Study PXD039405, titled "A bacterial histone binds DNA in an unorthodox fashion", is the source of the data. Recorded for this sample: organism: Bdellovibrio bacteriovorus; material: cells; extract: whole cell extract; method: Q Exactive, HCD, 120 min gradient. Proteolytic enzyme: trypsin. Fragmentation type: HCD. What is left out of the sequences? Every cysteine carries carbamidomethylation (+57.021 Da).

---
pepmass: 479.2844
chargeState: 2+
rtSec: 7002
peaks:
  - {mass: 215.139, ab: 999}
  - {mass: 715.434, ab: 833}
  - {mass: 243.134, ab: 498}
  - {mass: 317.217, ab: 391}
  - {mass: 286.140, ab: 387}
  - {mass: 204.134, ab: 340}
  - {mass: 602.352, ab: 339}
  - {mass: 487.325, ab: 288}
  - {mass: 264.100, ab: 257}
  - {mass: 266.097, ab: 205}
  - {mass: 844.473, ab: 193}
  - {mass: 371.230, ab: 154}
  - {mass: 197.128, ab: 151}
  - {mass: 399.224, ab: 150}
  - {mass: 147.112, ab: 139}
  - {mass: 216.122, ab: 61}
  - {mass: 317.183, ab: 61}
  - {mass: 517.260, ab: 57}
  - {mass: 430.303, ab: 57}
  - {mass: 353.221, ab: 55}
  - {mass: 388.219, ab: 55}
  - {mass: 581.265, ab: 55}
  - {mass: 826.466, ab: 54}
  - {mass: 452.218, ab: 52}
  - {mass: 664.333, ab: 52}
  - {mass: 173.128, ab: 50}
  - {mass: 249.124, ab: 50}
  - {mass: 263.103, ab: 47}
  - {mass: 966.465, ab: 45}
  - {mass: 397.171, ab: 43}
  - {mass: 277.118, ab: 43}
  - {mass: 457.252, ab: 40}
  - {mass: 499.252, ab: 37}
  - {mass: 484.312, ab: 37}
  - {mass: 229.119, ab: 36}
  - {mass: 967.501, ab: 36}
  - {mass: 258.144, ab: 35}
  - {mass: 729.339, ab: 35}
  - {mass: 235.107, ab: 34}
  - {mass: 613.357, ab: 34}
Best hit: LELDGILGK
Estimated probability: 50%
Also possible: LELDGLLGK - 50%
The I/L forms fit the peaks equally well.
Precursor neutral mass: 956.554 Da
Peak labels, taking the likeliest candidate: y1 (147.112); y2 (204.134); a2 (215.139); int(LD) (229.119); b2 (243.134); int(LDG) (286.140); y3 (317.217); int(LDGI) (399.224); y4 (430.303); y5 (487.325); y6 (602.352); y7 (715.434); y8-H2O (826.466); y8 (844.473)